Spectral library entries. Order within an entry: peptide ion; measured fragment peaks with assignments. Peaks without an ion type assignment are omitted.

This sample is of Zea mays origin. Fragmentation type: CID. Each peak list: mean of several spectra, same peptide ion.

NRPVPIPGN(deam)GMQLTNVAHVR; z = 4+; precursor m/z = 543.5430
327.123 = 86 <int(PGN(deam)G)>, 368.195 = 69 <b3>, 411.240 = 83 <y3>, 439.271 = 256 <a4>, 450.239 = 46 <b4-NH3>,
458.162 = 126 <int(PGN(deam)GM)>, 465.247 = 90 <y4-NH3>, 467.264 = 1000 <b4>, 482.277 = 271 <y4>, 564.317 = 53 <b5>,
581.343 = 158 <y5>, 586.221 = 207 <int(PGN(deam)GMQ)>, 649.403 = 772 <a6>, 677.397 = 583 <b6>, 678.359 = 68 <y6-NH3>,
695.381 = 321 <y6>, 699.342 = 120 <y13++>, 739.356 = 76 <y14-NH3++>, 747.868 = 219 <y14++>, 779.411 = 69 <y7-NH3>,
796.431 = 563 <y7>, 909.510 = 290 <y8>, 1037.566 = 138 <y9>, 1225.637 = 51 <y11>
Confidence: 98%